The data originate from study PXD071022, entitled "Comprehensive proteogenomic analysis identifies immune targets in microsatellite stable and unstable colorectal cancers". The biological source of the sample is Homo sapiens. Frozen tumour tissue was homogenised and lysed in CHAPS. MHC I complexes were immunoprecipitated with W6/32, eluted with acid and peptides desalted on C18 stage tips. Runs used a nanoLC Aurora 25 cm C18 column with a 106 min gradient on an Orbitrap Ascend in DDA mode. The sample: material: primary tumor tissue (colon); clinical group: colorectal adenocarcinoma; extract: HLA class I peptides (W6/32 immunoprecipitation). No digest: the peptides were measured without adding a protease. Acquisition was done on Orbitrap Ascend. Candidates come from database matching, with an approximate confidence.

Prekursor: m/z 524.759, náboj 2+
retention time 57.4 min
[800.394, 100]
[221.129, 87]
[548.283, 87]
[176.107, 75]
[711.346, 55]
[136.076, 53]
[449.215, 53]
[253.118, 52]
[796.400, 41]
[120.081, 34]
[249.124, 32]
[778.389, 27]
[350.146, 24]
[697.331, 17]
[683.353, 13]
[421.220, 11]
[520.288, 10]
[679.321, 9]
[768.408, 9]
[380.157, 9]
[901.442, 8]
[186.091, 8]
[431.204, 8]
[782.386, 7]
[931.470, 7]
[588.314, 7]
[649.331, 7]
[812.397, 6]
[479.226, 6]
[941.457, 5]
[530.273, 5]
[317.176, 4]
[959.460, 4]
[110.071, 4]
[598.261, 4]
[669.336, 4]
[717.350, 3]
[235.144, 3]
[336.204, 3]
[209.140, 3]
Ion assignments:
mz,ion
800.39,y7
221.13,a2
548.28,PDHVV internal
711.35,PDHVVY internal
136.08,Imm-Y
449.22,PDHV internal
253.12,y2
796.40,b7
120.08,Imm-F
249.12,b2
778.39,b7-H2O
350.15,PDH internal
697.33,b6
679.32,b6-H2O
768.41,a7
901.44,y8
782.39,y7-H2O
931.47,a8
588.31,y5
941.46,b8-H2O
959.46,b8
110.07,Imm-H
598.26,b5
669.34,a6
336.20,HVV internal
Hits:
1) FTPDHVVYA	very strong, 99%
Mods: none; Molecular formula: C50H69N11O14; Calculated mass: 1047.5025 Da; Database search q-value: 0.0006